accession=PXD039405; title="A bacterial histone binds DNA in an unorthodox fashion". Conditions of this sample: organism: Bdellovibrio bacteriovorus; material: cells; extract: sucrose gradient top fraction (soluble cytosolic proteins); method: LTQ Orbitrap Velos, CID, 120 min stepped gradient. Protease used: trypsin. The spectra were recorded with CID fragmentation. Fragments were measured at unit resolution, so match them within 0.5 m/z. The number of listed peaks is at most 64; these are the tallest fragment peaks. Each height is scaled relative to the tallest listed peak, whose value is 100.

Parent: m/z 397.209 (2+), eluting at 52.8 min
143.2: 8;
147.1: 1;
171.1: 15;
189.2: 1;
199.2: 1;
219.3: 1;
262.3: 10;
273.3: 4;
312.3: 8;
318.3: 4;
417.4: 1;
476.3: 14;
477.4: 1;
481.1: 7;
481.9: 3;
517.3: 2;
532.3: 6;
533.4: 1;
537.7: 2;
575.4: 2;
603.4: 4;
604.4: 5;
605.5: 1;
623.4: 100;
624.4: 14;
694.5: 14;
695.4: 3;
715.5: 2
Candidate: VAFVDDK
Conf.: very strong
Calculated mass: 792.4018 Da; Bonds covered: 5 of 6; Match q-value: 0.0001; Protein: Alkylphosphonate ABC transporter (B9G79_14220, A0A1Z3NAY7); Observed mass: 792.403 Da; Residues the ladder does not order: D6-K7
Assignments: a2+ (143.2), b2+ (171.1), y2+ (262.3), y5++ (312.3), b3+ (318.3), b4+ (417.4), y4+ (476.3), y4+ isotope (477.4), b5+ (532.3), b5+ isotope (533.4), y5+ (623.4), y5+ isotope (624.4), y6+ (694.5), y6+ isotope (695.4)